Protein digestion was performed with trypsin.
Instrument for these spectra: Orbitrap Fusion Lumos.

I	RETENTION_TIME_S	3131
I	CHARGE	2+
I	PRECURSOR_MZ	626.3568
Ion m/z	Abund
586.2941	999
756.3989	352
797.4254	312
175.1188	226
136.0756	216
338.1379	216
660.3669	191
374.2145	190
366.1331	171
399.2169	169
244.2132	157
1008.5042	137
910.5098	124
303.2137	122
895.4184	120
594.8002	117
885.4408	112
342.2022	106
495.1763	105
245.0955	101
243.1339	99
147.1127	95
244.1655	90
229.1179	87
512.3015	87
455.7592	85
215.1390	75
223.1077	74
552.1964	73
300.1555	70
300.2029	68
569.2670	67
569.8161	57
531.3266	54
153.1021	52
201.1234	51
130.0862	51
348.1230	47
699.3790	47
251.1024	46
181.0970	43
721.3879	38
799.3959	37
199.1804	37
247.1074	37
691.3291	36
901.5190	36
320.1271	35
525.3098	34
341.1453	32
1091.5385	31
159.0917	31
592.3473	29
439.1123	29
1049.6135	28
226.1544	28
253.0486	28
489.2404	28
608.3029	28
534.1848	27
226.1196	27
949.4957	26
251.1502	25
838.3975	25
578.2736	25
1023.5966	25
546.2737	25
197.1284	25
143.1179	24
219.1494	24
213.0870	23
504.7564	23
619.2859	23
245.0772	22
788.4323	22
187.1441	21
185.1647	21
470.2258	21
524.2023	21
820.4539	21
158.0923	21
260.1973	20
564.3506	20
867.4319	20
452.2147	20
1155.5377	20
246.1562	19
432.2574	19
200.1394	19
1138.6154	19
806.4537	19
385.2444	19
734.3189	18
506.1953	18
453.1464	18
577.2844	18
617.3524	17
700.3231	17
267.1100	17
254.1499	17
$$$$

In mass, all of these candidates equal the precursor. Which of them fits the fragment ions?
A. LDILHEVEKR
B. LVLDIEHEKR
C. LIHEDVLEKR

A, sequence LDILHEVEKR. Matched b and y ions by option: 19 for A, 7 for B and 8 for C.

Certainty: 99%
Fragment ions:
- 158.09: y1-NH3
- 175.12: y1
- 201.12: a2
- 229.12: b2
- 303.21: y2
- 342.20: b3
- 399.22: y6 2+
- 432.26: y3
- 455.76: y7 2+
- 512.30: y8 2+
- 531.33: y4
- 564.35: a5
- 569.82: y9 2+
- 592.35: b5
- 617.35: precursor-H2O 2+
- 660.37: y5
- 721.39: b6
- 797.43: y6
- 820.45: b7
- 910.51: y7
- 949.50: b8
- 1023.60: y8
- 1138.62: y9